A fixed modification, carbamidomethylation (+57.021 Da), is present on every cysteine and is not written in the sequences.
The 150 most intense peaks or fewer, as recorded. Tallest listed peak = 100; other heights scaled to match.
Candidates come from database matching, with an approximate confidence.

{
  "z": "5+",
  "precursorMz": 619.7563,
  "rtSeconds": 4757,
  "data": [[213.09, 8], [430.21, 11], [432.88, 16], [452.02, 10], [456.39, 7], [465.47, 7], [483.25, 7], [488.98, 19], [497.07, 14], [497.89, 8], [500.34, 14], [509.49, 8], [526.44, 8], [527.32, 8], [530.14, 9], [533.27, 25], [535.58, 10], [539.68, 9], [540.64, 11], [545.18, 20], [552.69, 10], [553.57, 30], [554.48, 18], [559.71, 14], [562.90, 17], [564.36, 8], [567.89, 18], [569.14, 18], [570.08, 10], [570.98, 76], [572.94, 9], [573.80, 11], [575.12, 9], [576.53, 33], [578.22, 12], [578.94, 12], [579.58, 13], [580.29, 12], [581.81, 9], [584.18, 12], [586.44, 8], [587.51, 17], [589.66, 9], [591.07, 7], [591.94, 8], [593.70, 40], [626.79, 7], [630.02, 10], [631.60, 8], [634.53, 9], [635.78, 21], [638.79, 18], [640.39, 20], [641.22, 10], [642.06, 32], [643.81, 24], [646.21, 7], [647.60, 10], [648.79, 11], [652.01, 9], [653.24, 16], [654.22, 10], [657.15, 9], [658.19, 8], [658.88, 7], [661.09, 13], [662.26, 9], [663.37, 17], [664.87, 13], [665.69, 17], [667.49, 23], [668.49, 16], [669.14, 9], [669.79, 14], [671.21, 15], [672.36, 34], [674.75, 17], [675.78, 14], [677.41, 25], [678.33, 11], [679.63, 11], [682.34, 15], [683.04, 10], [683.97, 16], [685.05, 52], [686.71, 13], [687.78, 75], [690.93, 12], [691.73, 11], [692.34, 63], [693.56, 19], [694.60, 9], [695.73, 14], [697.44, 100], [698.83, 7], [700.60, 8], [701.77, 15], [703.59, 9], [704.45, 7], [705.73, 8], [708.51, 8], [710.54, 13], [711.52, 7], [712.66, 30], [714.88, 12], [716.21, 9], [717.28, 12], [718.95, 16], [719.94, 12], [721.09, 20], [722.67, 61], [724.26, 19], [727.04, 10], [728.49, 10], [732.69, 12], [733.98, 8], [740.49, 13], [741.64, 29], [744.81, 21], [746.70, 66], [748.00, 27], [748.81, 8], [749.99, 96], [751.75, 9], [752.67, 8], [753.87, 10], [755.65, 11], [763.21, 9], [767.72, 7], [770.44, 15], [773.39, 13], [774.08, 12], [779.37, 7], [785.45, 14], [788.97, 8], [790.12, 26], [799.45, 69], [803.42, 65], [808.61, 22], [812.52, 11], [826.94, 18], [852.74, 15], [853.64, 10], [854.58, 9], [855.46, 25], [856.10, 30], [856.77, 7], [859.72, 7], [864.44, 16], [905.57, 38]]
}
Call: DSKVDKASVNEIVLVGGSTRIPRVQKLVS (near certain)
Mods: none
Molecular formula: C134H236N40O43
Calculated mass: 3093.7510 Da
Precursor mass error: -1.9 ppm
Share of listed intensity explained: 9%
Bond coverage: 5 of 28
Source protein: Probable heat shock protein ssa2 (ssa2, O59855)
Position in protein: 321-349
Observed mass: 3093.745 Da
Order not shown by the fragments: D1-V4, K6-V9, N10-V13, L14-G17, S18-S29
Peak assignments: 570.98 y16+++ | 799.45 b15++ or y15++ | 722.67 y20+++ | 545.18 b5 | 430.21 b4 | 856.77 b17++

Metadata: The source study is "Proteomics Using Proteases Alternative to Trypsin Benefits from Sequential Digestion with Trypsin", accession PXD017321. The sample was taken from Schizosaccharomyces pombe OY26. Sample details: strain: oy26; material: whole cell lysate; extract: in-gel digest with AspN. Digestion: Asp-N. Run on LTQ Orbitrap Elite, fragmented with CID. Expect fragment mass errors of up to 0.5 m/z.